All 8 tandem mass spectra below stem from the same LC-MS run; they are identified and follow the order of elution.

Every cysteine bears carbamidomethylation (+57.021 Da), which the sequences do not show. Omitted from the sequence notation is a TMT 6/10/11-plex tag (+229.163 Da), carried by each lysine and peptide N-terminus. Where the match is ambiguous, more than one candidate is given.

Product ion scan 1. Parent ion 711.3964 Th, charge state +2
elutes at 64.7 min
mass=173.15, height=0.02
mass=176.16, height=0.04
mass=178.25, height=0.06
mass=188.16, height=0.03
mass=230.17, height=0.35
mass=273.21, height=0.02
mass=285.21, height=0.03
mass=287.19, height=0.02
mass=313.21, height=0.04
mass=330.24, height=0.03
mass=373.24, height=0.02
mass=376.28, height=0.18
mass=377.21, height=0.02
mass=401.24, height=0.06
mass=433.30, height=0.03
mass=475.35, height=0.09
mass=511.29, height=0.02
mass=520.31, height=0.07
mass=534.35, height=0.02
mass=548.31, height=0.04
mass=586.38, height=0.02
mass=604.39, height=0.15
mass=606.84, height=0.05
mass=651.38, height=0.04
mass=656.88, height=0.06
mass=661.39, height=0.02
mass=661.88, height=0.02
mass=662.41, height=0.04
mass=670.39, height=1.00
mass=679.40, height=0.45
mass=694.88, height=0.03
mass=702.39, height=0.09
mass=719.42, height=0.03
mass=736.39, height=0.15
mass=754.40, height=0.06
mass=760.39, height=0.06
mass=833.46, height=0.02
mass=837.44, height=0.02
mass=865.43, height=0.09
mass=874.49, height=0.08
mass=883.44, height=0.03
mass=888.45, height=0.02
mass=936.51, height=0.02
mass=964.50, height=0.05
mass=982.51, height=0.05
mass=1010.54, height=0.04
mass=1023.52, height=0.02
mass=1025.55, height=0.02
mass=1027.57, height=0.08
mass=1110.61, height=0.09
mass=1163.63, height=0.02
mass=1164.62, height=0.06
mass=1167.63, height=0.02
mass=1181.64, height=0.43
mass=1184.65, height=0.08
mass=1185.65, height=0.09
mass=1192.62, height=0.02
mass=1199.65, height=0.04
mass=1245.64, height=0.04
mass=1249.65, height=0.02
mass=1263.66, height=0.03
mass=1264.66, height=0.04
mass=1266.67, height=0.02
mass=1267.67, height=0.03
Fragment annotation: 376.28 -> y1, 433.30 -> y2, 534.35 -> y3, 662.41 -> y4, 874.49 -> y6, 511.29 -> y7^2, 287.19 -> b1, 401.24 -> b2, 548.31 -> b3, 760.39 -> b5, 888.45 -> b6, 373.24 -> a2, 520.31 -> a3, 702.39 -> precursor-H2O^2, 230.17 -> cleaved tag
Interpretation: GNFPDQTGK
ID confidence: strong
Other possibilities: nothing close

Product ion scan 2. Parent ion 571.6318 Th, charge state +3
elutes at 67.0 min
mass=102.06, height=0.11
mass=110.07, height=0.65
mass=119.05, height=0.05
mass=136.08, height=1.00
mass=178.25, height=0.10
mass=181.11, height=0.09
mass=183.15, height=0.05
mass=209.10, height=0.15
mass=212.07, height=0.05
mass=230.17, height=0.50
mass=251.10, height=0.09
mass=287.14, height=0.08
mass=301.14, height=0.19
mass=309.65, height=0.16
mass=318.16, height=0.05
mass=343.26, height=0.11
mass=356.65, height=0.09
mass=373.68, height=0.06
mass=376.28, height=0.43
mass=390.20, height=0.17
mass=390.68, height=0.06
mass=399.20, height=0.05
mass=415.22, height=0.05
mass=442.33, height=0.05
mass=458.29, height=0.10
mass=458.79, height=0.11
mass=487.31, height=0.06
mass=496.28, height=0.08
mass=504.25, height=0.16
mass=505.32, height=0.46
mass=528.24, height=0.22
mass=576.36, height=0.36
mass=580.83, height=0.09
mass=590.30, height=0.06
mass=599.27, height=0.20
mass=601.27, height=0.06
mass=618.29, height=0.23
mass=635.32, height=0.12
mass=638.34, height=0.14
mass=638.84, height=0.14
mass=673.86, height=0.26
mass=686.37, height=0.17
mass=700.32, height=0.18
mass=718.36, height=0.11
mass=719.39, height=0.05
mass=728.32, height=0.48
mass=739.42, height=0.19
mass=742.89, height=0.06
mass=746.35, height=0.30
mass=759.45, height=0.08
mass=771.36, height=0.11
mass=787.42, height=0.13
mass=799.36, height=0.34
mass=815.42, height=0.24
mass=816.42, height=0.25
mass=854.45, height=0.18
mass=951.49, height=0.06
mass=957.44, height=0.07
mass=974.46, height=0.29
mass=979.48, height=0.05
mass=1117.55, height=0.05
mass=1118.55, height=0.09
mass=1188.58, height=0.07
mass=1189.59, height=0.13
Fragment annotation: 376.28 -> y1, 505.32 -> y2, 576.36 -> y3, 739.42 -> y4, 854.45 -> y5, 390.20 -> b1, 504.25 -> b2, 618.29 -> b3, 746.35 -> b4, 974.46 -> b6, 487.31 -> y2-H2O, 601.27 -> b3-NH3, 957.44 -> b6-NH3, 590.30 -> a3, 718.36 -> a4, 102.06 -> E immonium, 136.08 -> Y immonium, 230.17 -> cleaved tag
Interpretation: CNNQLDYAEK
ID confidence: very strong
Other possibilities: nothing close

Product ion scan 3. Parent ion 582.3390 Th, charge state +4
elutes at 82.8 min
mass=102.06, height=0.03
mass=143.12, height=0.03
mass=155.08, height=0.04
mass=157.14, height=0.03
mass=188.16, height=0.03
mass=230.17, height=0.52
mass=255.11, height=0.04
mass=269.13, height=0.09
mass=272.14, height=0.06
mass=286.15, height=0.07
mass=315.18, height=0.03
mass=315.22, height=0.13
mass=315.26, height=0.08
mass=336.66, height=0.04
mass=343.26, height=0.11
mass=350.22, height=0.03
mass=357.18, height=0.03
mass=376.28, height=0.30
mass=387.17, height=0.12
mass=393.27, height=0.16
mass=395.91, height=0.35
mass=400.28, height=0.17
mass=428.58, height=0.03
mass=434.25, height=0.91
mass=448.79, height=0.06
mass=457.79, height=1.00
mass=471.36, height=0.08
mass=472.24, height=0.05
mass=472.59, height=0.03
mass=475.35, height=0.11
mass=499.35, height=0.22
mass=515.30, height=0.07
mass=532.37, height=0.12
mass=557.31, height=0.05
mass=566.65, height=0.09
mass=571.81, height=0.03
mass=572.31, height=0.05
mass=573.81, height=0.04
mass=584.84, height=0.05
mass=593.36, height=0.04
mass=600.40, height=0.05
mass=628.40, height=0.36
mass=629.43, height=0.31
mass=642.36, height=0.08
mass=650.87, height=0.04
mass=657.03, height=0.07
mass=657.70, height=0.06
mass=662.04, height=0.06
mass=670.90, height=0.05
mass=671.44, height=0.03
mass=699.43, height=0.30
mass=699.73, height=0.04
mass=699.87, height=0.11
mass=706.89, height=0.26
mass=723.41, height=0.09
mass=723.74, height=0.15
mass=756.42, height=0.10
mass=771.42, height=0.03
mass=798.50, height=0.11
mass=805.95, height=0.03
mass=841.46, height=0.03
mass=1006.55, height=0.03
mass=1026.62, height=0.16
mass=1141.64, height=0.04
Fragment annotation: 376.28 -> y1, 475.35 -> y2, 532.37 -> y3, 629.43 -> y4, 315.22 -> y4^2, 393.27 -> y5^2, 457.79 -> y6^2, 515.30 -> y7^2, 593.36 -> y8^2, 395.91 -> y8^3, 650.87 -> y9^2, 434.25 -> y9^3, 472.59 -> y10^3, 662.04 -> y16^3, 343.26 -> b1, 400.28 -> b2, 499.35 -> b3, 628.40 -> b4, 699.43 -> b5, 798.50 -> b6, 1026.62 -> b8, 1141.64 -> b9, 706.89 -> b11^2, 771.42 -> b12^2, 566.65 -> b13^3, 448.79 -> y6-H2O^2, 584.84 -> y8-NH3^2, 642.36 -> y9-NH3^2, 699.87 -> y10-NH3^2, 756.42 -> y11-NH3^2, 805.95 -> y12-NH3^2, 841.46 -> y13-NH3^2, 315.26 -> a1, 471.36 -> a3, 600.40 -> a4, 671.44 -> a5, 155.08 -> int(PG), 272.14 -> int(DR), 286.15 -> int(ER), 357.18 -> int(GVEA), 387.17 -> int(DDR), 102.06 -> E immonium, 230.17 -> cleaved tag
Interpretation: LGVEAVLDDRDERPGVK
ID confidence: very strong
Other possibilities: nothing close

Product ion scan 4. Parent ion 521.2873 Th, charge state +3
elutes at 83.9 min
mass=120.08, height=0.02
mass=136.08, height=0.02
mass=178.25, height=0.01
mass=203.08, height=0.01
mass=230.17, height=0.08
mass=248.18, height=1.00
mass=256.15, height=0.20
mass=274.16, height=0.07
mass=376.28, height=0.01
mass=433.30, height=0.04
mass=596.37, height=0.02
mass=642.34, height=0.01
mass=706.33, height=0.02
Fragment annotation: 376.28 -> y1, 433.30 -> y2, 596.37 -> y3, 706.33 -> b4, 120.08 -> F immonium, 136.08 -> Y immonium, 230.17 -> cleaved tag
Interpretation: EM[Oxidation]AEIFYGK
ID confidence: strong
Other possibilities: nothing close

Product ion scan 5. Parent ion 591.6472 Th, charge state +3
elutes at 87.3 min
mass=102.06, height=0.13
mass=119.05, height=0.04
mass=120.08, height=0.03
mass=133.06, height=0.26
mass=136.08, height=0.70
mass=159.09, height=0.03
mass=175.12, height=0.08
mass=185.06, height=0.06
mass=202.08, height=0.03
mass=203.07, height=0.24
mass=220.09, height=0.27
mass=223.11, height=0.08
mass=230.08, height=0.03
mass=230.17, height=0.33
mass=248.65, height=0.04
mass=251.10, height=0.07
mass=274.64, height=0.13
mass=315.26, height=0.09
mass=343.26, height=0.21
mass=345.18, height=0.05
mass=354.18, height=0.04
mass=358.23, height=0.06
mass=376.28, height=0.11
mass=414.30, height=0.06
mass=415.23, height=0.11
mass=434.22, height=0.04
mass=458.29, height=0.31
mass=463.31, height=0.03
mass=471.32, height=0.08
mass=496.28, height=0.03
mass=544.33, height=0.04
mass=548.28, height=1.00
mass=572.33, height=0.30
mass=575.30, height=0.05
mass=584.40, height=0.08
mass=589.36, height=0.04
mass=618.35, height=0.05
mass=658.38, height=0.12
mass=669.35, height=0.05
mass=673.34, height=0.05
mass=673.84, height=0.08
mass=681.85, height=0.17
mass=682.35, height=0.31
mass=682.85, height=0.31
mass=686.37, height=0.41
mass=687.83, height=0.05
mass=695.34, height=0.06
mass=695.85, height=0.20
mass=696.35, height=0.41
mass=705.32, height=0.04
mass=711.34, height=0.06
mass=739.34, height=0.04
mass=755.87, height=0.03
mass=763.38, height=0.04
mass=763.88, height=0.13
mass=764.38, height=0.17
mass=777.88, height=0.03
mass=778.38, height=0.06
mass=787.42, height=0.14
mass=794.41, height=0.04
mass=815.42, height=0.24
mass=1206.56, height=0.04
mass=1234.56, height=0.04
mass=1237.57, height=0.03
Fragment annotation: 175.12 -> y1, 695.34 -> y5, 794.41 -> y6, 414.30 -> b2, 584.40 -> b4, 102.06 -> E immonium, 136.08 -> Y immonium, 230.17 -> cleaved tag
Interpretation: AILGM[Oxidation]M[Oxidation]TVEEVYR
ID confidence: strong
Other possibilities: nothing close

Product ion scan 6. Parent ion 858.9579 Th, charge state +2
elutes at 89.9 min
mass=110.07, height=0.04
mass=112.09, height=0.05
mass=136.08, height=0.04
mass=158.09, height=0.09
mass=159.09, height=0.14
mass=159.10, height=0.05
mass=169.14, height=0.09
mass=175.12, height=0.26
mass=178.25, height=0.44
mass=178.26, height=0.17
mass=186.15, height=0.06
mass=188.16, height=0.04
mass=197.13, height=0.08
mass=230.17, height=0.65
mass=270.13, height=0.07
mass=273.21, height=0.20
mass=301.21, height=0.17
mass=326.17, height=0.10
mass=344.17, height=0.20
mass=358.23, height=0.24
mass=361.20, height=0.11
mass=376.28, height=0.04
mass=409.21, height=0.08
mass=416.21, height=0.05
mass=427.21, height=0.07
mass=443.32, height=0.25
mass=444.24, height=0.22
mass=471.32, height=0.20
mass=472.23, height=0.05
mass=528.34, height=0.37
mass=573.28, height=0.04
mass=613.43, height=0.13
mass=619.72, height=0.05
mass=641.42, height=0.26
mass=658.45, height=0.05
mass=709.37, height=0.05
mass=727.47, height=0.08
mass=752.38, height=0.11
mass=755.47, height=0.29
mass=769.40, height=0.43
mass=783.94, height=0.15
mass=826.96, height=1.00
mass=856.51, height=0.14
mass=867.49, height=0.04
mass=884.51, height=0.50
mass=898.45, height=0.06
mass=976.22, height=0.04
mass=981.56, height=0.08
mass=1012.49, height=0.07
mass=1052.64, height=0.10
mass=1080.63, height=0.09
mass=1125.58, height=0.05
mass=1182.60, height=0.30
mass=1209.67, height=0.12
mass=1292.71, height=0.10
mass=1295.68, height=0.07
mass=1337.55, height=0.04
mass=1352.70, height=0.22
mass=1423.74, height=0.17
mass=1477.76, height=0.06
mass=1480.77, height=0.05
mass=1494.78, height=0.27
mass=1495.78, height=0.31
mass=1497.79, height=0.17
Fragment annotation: 175.12 -> y1, 361.20 -> y2, 301.21 -> b1, 358.23 -> b2, 471.32 -> b3, 528.34 -> b4, 641.42 -> b5, 755.47 -> b6, 884.51 -> b7, 981.56 -> b8, 1080.63 -> b9, 1209.67 -> b10, 158.09 -> y1-NH3, 344.17 -> y2-NH3, 444.24 -> y3-CH4SO, 573.28 -> y4-CH4SO, 769.40 -> y6-CH4SO, 898.45 -> y7-CH4SO, 1012.49 -> y8-CH4SO, 1125.58 -> y9-CH4SO, 1182.60 -> y10-CH4SO, 1295.68 -> y11-CH4SO, 1352.70 -> y12-CH4SO, 867.49 -> b7-NH3, 1292.71 -> b11-CH4SO, 273.21 -> a1, 443.32 -> a3, 613.43 -> a5, 727.47 -> a6, 856.51 -> a7, 1052.64 -> a9, 826.96 -> precursor-CH4SO^2, 326.17 -> int(EPV), 112.09 -> R-NH3 immonium, 159.09 -> W immonium, 230.17 -> cleaved tag
Interpretation: AGLGLNEPVEM[Oxidation]WR
ID confidence: very strong
Other possibilities: nothing close

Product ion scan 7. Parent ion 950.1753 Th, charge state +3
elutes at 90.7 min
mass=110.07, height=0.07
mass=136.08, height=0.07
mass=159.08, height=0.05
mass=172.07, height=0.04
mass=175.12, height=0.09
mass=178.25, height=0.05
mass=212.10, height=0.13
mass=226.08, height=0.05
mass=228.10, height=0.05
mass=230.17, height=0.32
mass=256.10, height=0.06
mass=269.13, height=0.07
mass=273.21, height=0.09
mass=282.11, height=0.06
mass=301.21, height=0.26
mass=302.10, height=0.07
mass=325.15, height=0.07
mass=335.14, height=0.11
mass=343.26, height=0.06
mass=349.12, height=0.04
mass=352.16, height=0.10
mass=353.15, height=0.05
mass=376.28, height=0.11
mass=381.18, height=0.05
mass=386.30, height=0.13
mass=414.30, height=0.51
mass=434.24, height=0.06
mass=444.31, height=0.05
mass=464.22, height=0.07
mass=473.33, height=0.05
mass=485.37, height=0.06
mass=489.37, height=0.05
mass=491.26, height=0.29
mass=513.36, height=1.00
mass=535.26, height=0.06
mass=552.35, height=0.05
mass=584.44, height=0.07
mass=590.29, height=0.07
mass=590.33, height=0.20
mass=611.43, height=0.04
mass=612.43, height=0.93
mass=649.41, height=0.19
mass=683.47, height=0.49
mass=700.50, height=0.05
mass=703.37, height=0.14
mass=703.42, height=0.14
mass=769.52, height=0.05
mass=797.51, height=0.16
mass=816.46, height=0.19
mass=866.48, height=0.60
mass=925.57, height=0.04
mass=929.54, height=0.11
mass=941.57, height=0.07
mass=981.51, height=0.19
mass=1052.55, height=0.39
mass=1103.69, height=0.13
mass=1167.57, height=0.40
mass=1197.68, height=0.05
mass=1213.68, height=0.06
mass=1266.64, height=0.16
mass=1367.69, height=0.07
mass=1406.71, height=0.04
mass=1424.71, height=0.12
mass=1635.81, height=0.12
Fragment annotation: 376.28 -> y1, 489.37 -> y2, 1197.68 -> y8, 301.21 -> b1, 590.29 -> b3, 703.37 -> b4, 816.46 -> b5, 929.54 -> b6, 273.21 -> a1, 110.07 -> H immonium, 230.17 -> cleaved tag
Interpretation: ACELLIHQDVDQEELEAHLK
ID confidence: strong
Other possibilities: nothing close

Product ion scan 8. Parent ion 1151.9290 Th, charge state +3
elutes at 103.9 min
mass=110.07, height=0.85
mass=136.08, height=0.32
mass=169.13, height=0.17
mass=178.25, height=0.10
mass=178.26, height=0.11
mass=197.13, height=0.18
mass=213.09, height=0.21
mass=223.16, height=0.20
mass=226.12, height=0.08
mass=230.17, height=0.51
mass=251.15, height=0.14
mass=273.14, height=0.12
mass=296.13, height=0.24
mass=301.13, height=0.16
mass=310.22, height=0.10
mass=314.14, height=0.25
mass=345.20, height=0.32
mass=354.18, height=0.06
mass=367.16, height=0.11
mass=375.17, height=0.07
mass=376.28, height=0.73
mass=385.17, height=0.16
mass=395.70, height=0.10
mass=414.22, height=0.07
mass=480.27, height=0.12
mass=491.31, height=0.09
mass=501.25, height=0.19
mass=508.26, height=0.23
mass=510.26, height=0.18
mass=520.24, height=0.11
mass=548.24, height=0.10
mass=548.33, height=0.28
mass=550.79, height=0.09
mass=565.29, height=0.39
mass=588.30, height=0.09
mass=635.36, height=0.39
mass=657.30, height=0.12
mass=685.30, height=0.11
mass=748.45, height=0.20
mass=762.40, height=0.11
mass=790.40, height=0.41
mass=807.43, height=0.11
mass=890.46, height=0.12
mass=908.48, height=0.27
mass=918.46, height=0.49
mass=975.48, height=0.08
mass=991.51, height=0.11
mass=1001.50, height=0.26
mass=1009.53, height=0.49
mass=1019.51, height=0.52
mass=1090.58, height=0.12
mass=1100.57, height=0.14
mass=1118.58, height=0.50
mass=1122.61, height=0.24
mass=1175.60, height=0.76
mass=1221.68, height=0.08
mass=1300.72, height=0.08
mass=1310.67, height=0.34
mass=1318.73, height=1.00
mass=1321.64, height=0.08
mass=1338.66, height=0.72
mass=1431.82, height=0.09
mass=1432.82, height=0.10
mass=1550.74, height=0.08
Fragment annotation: 376.28 -> y1, 491.31 -> y2, 548.33 -> y3, 635.36 -> y4, 748.45 -> y5, 908.48 -> y6, 1009.53 -> y7, 1122.61 -> y8, 1221.68 -> y9, 1318.73 -> y10, 1431.82 -> y11, 345.20 -> b1, 508.26 -> b2, 565.29 -> b3, 790.40 -> b5, 918.46 -> b6, 1019.51 -> b7, 1118.58 -> b8, 1175.60 -> b9, 1338.66 -> b10, 1550.74 -> b12, 890.46 -> y6-H2O, 991.51 -> y7-H2O, 1300.72 -> y10-H2O, 1001.50 -> b7-H2O, 1100.57 -> b8-H2O, 1321.64 -> b10-NH3, 480.27 -> a2, 762.40 -> a5, 1090.58 -> a8, 1310.67 -> a10, 169.13 -> int(PV-CO), 197.13 -> int(PV), 213.09 -> int(PD), 223.16 -> int(HL-CO), 226.12 -> int(PQ), 251.15 -> int(HL), 273.14 -> int(YH-CO), 296.13 -> int(PDT-H2O), 301.13 -> int(YH), 310.22 -> int(LPV), 314.14 -> int(PDT), 354.18 -> int(PQQ), 375.17 -> int(ITC), 385.17 -> int(PDTA), 414.22 -> int(YHL), 548.24 -> int(PDTAY), 685.30 -> int(PDTAYH), 110.07 -> H immonium, 136.08 -> Y immonium, 230.17 -> cleaved tag, 1432.82 -> y11 isotope
Interpretation: DYGPQQTVGYPDTAYHLPVITCLSGDK
ID confidence: very strong
Other possibilities: nothing close

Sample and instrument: Species of origin: Desulfitobacterium hafniense DCB-2. Desulfitobacterium hafniense strain DCB-2 was grown in six conditions (pyruvate fermentation and five respiratory combinations of electron donors: pyruvate, lactate, H2; and acceptors: fumarate, the organohalide 3-chloro-4-hydroxyphenylacetate) to identify proteins linked to each energy metabolism. Triplicate cultures (18 samples) were split over two TMT10plex sets with a pooled bridge channel, each set fractionated into 12 OFF-Gel fractions. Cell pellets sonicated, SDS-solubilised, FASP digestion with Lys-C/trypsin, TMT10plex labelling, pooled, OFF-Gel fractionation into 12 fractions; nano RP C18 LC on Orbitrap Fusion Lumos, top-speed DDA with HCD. Experimental condition: strain: DCB-2; material: cells; extract: OFF-Gel peptide fraction; fraction: 02. The protease here was trypsin. Fragmentation by HCD; spectra measured on Orbitrap Fusion Lumos.